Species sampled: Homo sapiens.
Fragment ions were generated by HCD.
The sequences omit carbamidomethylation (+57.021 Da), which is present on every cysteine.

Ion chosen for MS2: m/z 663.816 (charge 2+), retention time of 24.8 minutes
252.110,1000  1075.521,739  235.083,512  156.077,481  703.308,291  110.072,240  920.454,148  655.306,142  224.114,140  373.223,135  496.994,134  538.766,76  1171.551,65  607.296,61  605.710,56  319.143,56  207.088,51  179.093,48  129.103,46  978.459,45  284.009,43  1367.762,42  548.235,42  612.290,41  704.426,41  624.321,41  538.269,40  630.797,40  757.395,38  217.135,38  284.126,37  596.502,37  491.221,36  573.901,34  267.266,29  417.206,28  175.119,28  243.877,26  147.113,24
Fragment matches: y(1)+ = 156.077 | y(2)+ = 319.143 | y(4)+ = 491.221 | y(6)+ = 703.308 | y(8)+ = 978.459 | y(9)+ = 1075.521 | y(9)++ = 538.269 | b(2)+ = 252.110 | b(5)+ = 624.321 | b(10)+ = 1171.551 | b(2)-NH3+ = 235.083 | b(5)-NH3+ = 607.296 | a(2)+ = 224.114 | precursor-NH3++ = 655.306 | int. PDA = 284.126 | int. PFK = 373.223 | int. PDATY = 548.235 | H immonium = 110.072
Candidates, best first:
#1 NHPFKPDATYH | 99%
Modified residues: none | Chemical formula: C61H83N17O17 | Intensity explained: 80% | Backbone bonds with an ion: 6 of 10 | Protein: POU domain, class 4, transcription factor 3 (POU4F3, Q15319) | Location: 71-81 | Order not fixed by the main ion series: N1-H2, F4-K5, P6-D7, A8-T9